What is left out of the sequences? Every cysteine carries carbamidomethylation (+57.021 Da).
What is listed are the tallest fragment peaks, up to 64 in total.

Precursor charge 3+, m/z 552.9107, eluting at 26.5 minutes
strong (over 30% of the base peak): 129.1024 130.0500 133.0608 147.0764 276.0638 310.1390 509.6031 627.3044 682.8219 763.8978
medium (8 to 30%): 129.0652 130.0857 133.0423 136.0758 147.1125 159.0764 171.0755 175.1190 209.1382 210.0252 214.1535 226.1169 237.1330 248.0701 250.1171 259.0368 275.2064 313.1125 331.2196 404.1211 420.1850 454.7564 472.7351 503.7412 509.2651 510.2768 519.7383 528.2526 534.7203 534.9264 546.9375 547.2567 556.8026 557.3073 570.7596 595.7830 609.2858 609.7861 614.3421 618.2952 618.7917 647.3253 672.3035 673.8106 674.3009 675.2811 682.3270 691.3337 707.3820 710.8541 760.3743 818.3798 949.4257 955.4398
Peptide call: DCQLNAHKDHQYQ
How sure: firm
PTMs: only the fixed ones | Chemical formula: C68H101N23O24S | Theoretical neutral mass: 1655.7111 Da | Precursor mass error: -0.5 ppm | Source protein: Transcription intermediary factor 1-beta (TRIM28, Q13263) | Protein positions: 231-243 | Order taken from the database: D1-C2, N5-A6, K8-Q11
Interpreted peaks:
147.08  y1+
310.14  y2+
818.38  y6+
955.44  y7+
570.76  y9++
627.30  y10++
691.33  y11++
276.06  b2+
404.12  b3+
674.30  b11++
129.07  y1-H2O+
130.05  y1-NH3+
420.19  y3-H2O+
618.30  y10-H2O++
618.79  y10-NH3++
682.33  y11-H2O++
682.82  y11-NH3++
949.43  b8-H2O+
248.07  a2+
133.04  imm(C(cam))
136.08  imm(Y)

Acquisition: The origin of the sample is Homo sapiens. The sample: material: lung tissue; clinical group: lung adenocarcinoma tumor; method: nanoLC-MS/MS, Q Exactive Plus, data-dependent, label-free. Which fragmentation method? HCD.